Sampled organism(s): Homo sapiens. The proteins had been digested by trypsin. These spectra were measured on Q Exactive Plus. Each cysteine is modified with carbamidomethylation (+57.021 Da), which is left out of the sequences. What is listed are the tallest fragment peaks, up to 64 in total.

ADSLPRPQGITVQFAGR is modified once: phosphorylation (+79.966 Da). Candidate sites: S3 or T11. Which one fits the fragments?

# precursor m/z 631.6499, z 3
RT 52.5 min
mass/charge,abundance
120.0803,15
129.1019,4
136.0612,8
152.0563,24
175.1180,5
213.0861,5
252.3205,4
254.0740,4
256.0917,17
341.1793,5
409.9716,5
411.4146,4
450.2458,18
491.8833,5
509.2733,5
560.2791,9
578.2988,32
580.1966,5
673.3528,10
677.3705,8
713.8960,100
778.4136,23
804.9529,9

Checked against y13^2+ at 713.8960 and y7 at 778.4136: S3 fits, no fit for T11. The position is S3, as in ADS[+79.9663]LPRPQGITVQFAGR.

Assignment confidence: 99%
What each peak is: 175.1180 y1; 450.2458 y4; 578.2988 y5; 677.3705 y6; 778.4136 y7; 713.8960 y13^2+; 804.9529 y15-98^2+; 256.0917 b3-98; 509.2733 b10-98^2+; 673.3528 b13-98^2+; 120.0803 imm(F)